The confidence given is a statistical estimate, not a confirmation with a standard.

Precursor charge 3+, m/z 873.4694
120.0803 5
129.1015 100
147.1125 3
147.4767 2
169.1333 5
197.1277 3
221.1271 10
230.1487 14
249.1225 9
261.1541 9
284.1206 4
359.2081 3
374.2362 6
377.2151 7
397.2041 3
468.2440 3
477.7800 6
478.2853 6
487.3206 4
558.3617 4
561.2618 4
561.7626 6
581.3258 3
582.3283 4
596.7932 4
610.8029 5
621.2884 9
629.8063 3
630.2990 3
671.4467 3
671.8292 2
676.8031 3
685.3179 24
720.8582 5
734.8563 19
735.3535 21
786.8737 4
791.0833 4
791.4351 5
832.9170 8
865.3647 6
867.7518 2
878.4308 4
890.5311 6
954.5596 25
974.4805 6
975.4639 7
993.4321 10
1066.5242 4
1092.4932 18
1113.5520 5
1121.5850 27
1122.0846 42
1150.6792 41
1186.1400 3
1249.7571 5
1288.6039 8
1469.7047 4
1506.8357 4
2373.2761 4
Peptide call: FTKPATEEAHEQVPVPADIALLNK
Assignment confidence: 99%
Alternatives: none
Mods: none | Explained intensity: 79% | Cleavages seen: 14 of 23 | Protein: RNA helicase (ddx-19, Q22308) | Location: 566-589 | Taxon: Caenorhabditis elegans | Order not shown by the fragments: F1-T2, P4-A9, P14-V15, P16-D18
Labelled peaks:
- 120.0803: F immonium
- 129.1015: y1-H2O
- 147.1125: y1
- 169.1333: internal-VP-CO
- 197.1277: internal-VP
- 221.1271: a2
- 230.1487: internal-TK
- 249.1225: b2
- 261.1541: y2
- 284.1206: internal-PAD
- 359.2081: b3-H2O
- 374.2362: y3
- 377.2151: b3
- 397.2041: internal-PADI
- 468.2440: internal-PADIA
- 477.7800: y9 2+
- 478.2853: y9 2+ isotope
- 487.3206: y4
- 558.3617: y5
- 581.3258: internal-PADIAL
- 621.2884: b11 2+
- 671.4467: y6
- 676.8031: b12-NH3 2+
- 685.3179: b12 2+
- 734.8563: b13 2+
- 735.3535: b13 2+ isotope
- 832.9170: b15 2+
- 954.5596: y9
- 974.4805: b18 2+
- 975.4639: b9
- 1066.5242: b20 2+
- 1121.5850: y21 2+
- 1122.0846: y21 2+ isotope
- 1150.6792: y11
- 1249.7571: y12
- 1506.8357: y14

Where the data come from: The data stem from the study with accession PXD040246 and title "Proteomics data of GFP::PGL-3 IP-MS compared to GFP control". The sample material stems from Caenorhabditis elegans. The protease used was trypsin. Note that the data were acquired on Orbitrap Exploris 480 with HCD fragmentation.